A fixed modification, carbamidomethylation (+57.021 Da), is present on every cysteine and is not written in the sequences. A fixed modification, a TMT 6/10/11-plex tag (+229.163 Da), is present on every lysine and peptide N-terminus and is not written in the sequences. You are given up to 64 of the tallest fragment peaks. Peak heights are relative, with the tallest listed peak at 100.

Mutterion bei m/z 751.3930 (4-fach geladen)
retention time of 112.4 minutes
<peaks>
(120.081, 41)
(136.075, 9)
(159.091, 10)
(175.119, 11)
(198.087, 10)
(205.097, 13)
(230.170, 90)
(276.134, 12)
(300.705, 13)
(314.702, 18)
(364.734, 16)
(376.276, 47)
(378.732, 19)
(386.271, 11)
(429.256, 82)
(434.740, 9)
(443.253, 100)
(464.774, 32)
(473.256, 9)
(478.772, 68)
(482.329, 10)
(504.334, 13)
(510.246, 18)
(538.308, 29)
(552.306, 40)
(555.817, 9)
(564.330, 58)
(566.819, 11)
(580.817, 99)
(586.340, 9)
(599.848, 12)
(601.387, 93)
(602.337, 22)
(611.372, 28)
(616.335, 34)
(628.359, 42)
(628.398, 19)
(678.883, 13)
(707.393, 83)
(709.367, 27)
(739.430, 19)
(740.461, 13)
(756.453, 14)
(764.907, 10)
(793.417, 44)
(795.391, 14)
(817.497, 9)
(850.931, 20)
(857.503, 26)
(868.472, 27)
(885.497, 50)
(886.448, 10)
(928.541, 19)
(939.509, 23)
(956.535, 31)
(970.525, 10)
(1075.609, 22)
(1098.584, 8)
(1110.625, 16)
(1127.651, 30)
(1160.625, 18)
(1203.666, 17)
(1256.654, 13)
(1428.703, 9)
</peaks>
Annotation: y1 at 376.276 | y2 at 504.334 | y3 at 601.387 | y7 at 1127.651 | y7^2 at 564.330 | y8^2 at 599.848 | y9^2 at 628.359 | y10^2 at 678.883 | y11^2 at 707.393 | y12^2 at 764.907 | y13^2 at 793.417 | y14^2 at 850.931 | y15^2 at 886.448 | b1 at 386.271 | b3 at 628.398 | b3^2 at 314.702 | b4 at 756.453 | b4^2 at 378.732 | b5 at 885.497 | b5^2 at 443.253 | b6 at 956.535 | b6^2 at 478.772 | b7^2 at 552.306 | b8 at 1160.625 | b8^2 at 580.817 | b9^2 at 616.335 | b11^2 at 709.367 | b13^2 at 795.391 | y4-NH3 at 740.461 | y7-NH3 at 1110.625 | y7-NH3^2 at 555.817 | b2-NH3 at 482.329 | b3-NH3 at 611.372 | b4-NH3 at 739.430 | b5-NH3 at 868.472 | b5-NH3^2 at 434.740 | b6-NH3 at 939.509 | a5 at 857.503 | a6 at 928.541 | internal-FG at 205.097 | internal-AFG at 276.134 | imm. F at 120.081 | imm. W at 159.091 | tag ion at 230.170
Suggested sequence: RLEQEAFGAADGDGTGAPSWRPQK (firm)
Modifications: only the fixed ones
Mass error: +0.6 ppm
Share of listed intensity explained: 80%
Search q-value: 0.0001

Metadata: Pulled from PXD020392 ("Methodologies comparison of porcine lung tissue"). The sample is from Sus scrofa domesticus. Digestion enzyme: trypsin. Tandem mass spectra were obtained on Orbitrap Fusion Lumos by means of HCD fragmentation.